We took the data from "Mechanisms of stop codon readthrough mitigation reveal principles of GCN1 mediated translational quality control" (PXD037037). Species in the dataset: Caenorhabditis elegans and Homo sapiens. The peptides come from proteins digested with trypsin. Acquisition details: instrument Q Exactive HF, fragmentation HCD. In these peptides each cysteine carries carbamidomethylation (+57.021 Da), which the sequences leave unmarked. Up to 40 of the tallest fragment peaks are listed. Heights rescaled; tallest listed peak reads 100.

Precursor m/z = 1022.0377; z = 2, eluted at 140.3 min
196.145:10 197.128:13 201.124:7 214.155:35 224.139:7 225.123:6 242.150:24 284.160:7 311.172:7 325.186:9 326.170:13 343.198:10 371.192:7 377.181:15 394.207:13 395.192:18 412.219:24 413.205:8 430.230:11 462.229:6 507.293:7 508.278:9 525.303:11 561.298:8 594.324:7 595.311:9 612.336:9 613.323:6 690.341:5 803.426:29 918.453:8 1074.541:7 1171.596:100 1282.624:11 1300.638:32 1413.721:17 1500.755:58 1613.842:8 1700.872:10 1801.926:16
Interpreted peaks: 462.229 = y4 | 561.298 = y5 | 690.341 = y6 | 803.426 = y7 | 918.453 = y8 | 1074.541 = y10 | 1171.596 = y11 | 1300.638 = y12 | 1413.721 = y13 | 1500.755 = y14 | 1613.842 = y15 | 1700.872 = y16 | 1801.926 = y17 | 242.150 = b2 | 343.198 = b3 | 430.230 = b4 | 1282.624 = y12-H2O | 224.139 = b2-H2O | 225.123 = b2-NH3 | 325.186 = b3-H2O | 326.170 = b3-NH3 | 412.219 = b4-H2O | 413.205 = b4-NH3 | 525.303 = b5-H2O | 612.336 = b6-H2O | 613.323 = b6-NH3 | 214.155 = a2 | 201.124 = int(SI)
Top hit: QITSISIEPGVDIEVTRAD, 99%
PTMs: none
Formula: C87H147N23O33
Monoisotopic mass: 2042.0532 Da
Error: +3.8 ppm
Bond coverage: 13 of 18
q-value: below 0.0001
Neutral mass: 2042.061 Da